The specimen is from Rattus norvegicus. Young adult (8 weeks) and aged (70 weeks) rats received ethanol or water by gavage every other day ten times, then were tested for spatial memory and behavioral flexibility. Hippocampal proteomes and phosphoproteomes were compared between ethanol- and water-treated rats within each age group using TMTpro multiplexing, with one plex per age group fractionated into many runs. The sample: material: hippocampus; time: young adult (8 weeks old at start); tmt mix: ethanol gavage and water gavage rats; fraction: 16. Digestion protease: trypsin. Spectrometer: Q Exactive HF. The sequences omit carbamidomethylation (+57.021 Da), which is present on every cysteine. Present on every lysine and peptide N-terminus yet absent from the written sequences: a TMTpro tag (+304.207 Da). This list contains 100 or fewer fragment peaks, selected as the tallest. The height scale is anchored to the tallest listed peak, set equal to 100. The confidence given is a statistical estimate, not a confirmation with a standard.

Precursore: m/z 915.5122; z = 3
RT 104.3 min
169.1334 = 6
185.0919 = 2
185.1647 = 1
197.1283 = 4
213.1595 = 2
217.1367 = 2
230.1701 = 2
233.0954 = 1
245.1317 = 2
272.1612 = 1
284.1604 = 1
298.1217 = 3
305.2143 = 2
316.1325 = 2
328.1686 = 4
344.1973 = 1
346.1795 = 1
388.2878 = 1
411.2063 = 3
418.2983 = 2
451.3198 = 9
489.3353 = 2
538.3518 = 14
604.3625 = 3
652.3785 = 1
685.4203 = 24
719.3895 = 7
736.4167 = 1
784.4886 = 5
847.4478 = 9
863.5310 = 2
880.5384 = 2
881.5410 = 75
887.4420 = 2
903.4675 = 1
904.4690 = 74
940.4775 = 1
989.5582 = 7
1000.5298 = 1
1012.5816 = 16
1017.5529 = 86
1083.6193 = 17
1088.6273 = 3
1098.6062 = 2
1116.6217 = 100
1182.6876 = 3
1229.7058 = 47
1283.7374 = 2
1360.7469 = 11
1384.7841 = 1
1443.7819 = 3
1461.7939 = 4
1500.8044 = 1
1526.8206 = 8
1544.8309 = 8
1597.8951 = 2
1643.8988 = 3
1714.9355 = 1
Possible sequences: {"LADDQGLVLMTTVAMPVFSK": 0.99}
Monoisotopic mass: 2743.5149 Da | Share of listed intensity explained: 95% | Cleavages seen: 19 of 19 | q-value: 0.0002 | Taxon: Rattus norvegicus | Order not shown by the fragments: none
Fragment ions: internal-PV-CO = 169.13, internal-LV-CO = 185.16, internal-PV = 197.13, internal-LV = 213.16, internal-LM-CO = 217.14, internal-MT = 233.10, internal-LM = 245.13, internal-TVA = 272.16, cleaved tag = 305.21, internal-MPV = 328.17, internal-VLM = 344.20, internal-LMT = 346.18, b1 = 418.30, y1 = 451.32, b2 = 489.34, y2 = 538.35, b3 = 604.36, y3 = 685.42, b4 = 719.39, y4 = 784.49, b5 = 847.45, y5-H2O = 863.53, y5 = 881.54, b6-NH3 = 887.44, b6 = 904.47, a7 = 989.56, b7-NH3 = 1000.53, y6 = 1012.58, b7 = 1017.55, y7 = 1083.62, a8 = 1088.63, b8-H2O = 1098.61, b8 = 1116.62, y8 = 1182.69, b9 = 1229.71, y9 = 1283.74, b10 = 1360.75, y10 = 1384.78, b11-H2O = 1443.78, b11 = 1461.79, b12-H2O = 1544.83, b13-H2O = 1643.90, b14-H2O = 1714.94